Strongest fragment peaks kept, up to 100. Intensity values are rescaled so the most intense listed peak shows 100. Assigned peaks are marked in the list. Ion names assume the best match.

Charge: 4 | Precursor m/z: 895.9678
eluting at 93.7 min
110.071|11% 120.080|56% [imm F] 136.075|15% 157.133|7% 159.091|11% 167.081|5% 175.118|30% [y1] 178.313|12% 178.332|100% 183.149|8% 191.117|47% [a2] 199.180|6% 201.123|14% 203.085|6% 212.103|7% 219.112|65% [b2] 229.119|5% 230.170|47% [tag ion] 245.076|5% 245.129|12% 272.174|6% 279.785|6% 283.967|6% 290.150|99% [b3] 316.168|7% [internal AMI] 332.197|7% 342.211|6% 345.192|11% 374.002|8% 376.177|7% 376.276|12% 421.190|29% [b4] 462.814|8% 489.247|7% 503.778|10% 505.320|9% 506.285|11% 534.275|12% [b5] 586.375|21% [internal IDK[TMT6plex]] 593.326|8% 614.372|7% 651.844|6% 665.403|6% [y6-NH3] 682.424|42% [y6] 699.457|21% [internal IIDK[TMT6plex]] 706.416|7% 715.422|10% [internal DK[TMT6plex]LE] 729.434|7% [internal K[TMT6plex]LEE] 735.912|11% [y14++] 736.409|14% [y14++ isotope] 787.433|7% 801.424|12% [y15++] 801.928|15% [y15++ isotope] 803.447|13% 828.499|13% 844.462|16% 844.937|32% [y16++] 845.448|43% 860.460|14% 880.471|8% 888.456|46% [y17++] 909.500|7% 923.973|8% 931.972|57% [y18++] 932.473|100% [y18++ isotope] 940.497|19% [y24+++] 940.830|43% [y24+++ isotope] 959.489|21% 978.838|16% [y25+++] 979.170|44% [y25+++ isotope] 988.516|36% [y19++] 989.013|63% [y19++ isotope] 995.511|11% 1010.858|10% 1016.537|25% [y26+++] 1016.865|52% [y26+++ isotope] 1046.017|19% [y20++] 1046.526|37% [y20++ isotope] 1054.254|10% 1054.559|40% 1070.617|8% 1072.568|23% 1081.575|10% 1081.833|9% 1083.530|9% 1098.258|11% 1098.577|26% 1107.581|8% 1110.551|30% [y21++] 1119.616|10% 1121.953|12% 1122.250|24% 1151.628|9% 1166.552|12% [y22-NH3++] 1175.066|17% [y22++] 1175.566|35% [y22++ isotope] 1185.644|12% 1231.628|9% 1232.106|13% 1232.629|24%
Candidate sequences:
1. AFAMIIDK[TMT6plex]LEEDISSSMTNSTAASRPPVTLR 0.99
Mods: a TMT 6/10/11-plex tag on K8; Calculated monoisotopic mass: 3579.8480 Da; Precursor mass error: -1.6 ppm; Intensity explained: 61%; Bonds covered: 17 of 30; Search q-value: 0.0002; Source protein: Poly(rC)-binding protein 2 (PCBP2, Q15366); Protein positions: 71-101; Measured neutral mass: 3579.842 Da

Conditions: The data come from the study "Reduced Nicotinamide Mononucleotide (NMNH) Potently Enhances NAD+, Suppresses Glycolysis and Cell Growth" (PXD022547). Sample source (organism): Homo sapiens. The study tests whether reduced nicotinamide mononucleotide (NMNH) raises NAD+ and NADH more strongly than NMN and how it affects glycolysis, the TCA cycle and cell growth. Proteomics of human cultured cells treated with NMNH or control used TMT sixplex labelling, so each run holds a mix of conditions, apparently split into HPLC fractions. Sample conditions: material: cultured cells. Enzymatic digestion was performed using trypsin. Acquired on Orbitrap Fusion Lumos with HCD.